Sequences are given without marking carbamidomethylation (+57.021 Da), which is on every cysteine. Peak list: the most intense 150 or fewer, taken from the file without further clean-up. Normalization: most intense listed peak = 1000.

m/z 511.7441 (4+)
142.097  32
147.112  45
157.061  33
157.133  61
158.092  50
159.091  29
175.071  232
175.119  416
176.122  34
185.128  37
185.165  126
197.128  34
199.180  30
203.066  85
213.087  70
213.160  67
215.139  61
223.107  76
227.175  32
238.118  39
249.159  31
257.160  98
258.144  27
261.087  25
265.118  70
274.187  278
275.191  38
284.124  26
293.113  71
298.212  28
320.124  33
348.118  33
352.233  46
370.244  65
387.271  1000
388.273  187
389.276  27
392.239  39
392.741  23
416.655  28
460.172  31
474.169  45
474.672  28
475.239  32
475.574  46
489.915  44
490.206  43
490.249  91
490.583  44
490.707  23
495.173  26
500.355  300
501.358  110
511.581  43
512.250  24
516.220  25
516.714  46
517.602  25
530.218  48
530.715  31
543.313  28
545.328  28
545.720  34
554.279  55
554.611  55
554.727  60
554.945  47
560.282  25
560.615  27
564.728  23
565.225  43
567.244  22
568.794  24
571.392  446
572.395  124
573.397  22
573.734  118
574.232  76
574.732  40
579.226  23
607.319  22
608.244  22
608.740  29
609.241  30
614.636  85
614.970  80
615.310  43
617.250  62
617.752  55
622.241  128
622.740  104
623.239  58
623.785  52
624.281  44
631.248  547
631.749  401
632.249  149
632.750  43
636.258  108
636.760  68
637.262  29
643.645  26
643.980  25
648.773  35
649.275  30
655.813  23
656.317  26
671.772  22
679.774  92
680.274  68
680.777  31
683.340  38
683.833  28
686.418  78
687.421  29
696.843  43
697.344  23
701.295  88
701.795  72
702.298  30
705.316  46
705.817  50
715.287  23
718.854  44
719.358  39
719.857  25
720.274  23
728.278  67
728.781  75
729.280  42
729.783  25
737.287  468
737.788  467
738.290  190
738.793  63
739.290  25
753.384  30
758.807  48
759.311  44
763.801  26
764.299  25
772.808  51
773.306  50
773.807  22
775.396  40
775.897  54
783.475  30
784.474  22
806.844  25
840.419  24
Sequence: DSYEIATEISNPDAILVR with a calcium ion in place of two protons (+37.947 Da); the site is not settled
Estimated confidence: 90%
From protein: D-3-phosphoglycerate dehydrogenase (Cthe_3035, A3DJV2) | Location: 21-38 | Organism: Acetivibrio thermocellus | Measured neutral mass: 2042.947 Da
Ions assigned:
IA-CO internal	157.13
y1-NH3	158.09
a2	175.07
y1	175.12
y1 iso1	176.12
IA internal	185.13
LV-CO internal	185.17
IL-CO internal	199.18
b2	203.07
PD internal	213.09
LV internal	213.16
IL internal	227.18
y2-NH3	257.16
YE-CO internal	265.12
y2	274.19
y2 iso1	275.19
PDA internal	284.12
YE internal	293.11
AIL internal	298.21
b3-H2O	348.12
y3-NH3	370.24
y3	387.27
y3 iso1	388.27
y3 iso2	389.28
y7++	392.24
y7++ iso1	392.74
b4	495.17
y4	500.36
y4 iso1	501.36
y5	571.39
y5 iso1	572.40
y5 iso2	573.40
y12++	683.34
y6	686.42
y6 iso1	687.42
y13++	718.85
y13++ iso1	719.36
y13++ iso2	719.86
y14++	775.40
y14++ iso1	775.90
y7	783.48
y7 iso1	784.47

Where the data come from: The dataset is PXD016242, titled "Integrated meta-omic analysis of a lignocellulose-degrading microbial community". Conditions of this sample: organism: SEM1b microbial consortium (Ruminiclostridium thermocellum, Coprothermobacter proteolyticus, Methanothermobacter thermautotrophicus and others); material: cells from culture; medium: spruce cellulose medium; time: 18 h. The proteins underwent trypsin digestion. Acquired on Q Exactive with HCD.